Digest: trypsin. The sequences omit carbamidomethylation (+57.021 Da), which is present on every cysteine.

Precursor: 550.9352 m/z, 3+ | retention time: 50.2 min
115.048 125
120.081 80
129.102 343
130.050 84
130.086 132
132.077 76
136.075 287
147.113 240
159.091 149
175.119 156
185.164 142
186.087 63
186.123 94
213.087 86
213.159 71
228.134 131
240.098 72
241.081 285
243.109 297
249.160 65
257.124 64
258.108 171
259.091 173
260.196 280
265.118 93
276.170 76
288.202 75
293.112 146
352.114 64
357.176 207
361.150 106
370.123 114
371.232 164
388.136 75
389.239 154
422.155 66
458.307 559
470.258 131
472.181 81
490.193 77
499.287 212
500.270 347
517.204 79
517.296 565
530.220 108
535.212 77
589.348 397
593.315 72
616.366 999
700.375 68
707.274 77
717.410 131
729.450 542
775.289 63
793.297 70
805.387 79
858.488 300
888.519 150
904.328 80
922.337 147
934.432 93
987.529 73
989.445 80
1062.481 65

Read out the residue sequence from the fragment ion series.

Precursor m/z 550.9352, charge 3+, neutral mass 1649.784 Da.

The y-ion series, read from the C-terminus, with a start of 19.018 (water plus a proton):
y1 147.113: +128.095 = K
y2 260.196: +113.083 = L/I
y3 389.239: +129.043 = E
y4 517.296: +128.057 = Q
y5 616.366: +99.070 = V
y6 729.450: +113.084 = L/I
y7 858.488: +129.038 = E
y8 987.529: +129.041 = E
Mass difference, last y ion to MH+: 663.26 = residues not identified by this step

With a proton (1.007) as the starting point, the b ladder from the N-terminus reads:
b(n) 115.048: +114.041 = a gap consistent with N, or G + G
b(n) 243.109: +128.061 = Q
b(n) 535.212: +292.103 = a gap that fits E + Y (order open)
b(n) 793.297: +258.085 = a gap consistent with E + E
b(n) 922.337: +129.040 = E

From b 535.212, y 987.529 and the neutral mass: 129.06 = E

Together the steps give <gap 114.041>Q<gap 292.103>EEELVQELK, with each open stretch written as its mass. I and L are not distinguished.

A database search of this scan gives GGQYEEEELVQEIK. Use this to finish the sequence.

114.041 Da is GG, whose residues add up to 114.043.
292.103 Da is YE, whose residues add up to 292.106.
Its calculated mass is 1649.778 Da, and the precursor gives 1649.784.

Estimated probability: 99%
Annotation:
m/z 115.048: b2
m/z 129.102: y1-H2O
m/z 130.086: y1-NH3
m/z 136.075: Imm-Y
m/z 147.113: y1
m/z 185.164: internal-LV-CO
m/z 186.087: internal-GQ
m/z 213.159: internal-LV
m/z 228.134: internal-VQ
m/z 240.098: internal-QE-H2O
m/z 241.081: internal-EE-H2O
m/z 243.109: b3
m/z 258.108: internal-QE
m/z 259.091: internal-EE
m/z 260.196: y2
m/z 265.118: internal-YE-CO
m/z 293.112: internal-YE
m/z 357.176: internal-VQE
m/z 370.123: internal-EEE-H2O
m/z 371.232: y3-H2O
m/z 388.136: internal-EEE
m/z 389.239: y3
m/z 422.155: internal-YEE
m/z 470.258: internal-ELVQ
m/z 499.287: y4-H2O
m/z 500.270: y4-NH3
m/z 517.204: b5-H2O
m/z 517.296: y4
m/z 535.212: b5
m/z 616.366: y5
m/z 729.450: y6
m/z 775.289: b7-H2O
m/z 793.297: b7
m/z 858.488: y7
m/z 904.328: b8-H2O
m/z 922.337: b8
m/z 987.529: y8